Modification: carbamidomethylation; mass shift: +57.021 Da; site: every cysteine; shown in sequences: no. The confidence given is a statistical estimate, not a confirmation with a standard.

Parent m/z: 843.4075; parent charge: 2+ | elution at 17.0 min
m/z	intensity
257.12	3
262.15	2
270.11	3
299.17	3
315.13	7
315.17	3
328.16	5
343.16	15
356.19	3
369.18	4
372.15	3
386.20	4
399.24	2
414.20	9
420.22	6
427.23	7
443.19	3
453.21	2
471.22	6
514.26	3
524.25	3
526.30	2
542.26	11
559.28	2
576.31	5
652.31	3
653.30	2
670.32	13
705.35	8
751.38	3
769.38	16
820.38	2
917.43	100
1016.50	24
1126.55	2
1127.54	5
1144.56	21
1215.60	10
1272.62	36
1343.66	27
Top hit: DGAVAGAQVPDEGVSASR - 99%
Modifications: none
Chemical formula: C68H112N22O28
Cleavages seen: 11 of 17
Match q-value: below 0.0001
Observed mass: 1684.800 Da
Fragment matches:
y2	262.15
y4	420.22
y6	576.31
y7	705.35
y8	820.38
y9	917.43
y10	1016.50
y11	1144.56
y12	1215.60
y13	1272.62
y14	1343.66
b4	343.16
b5	414.20
b6	471.22
b7	542.26
b8	670.32
b9	769.38
y6-NH3	559.28
y11-H2O	1126.55
y11-NH3	1127.54
b6-H2O	453.21
b7-H2O	524.25
b8-H2O	652.31
b9-H2O	751.38
a4	315.17
a5	386.20
a7	514.26
int GAQ	257.12
int AQV	299.17
int AGAQ	328.16
int GAQV	356.19

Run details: Source organism: Myxococcus xanthus DK 1622. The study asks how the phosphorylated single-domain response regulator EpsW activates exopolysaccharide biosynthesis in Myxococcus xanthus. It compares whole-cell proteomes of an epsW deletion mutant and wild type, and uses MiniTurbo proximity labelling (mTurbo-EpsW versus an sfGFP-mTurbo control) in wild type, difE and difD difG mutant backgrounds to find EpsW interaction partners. The proteins had been digested by trypsin. Acquisition: HCD on Orbitrap Exploris 480.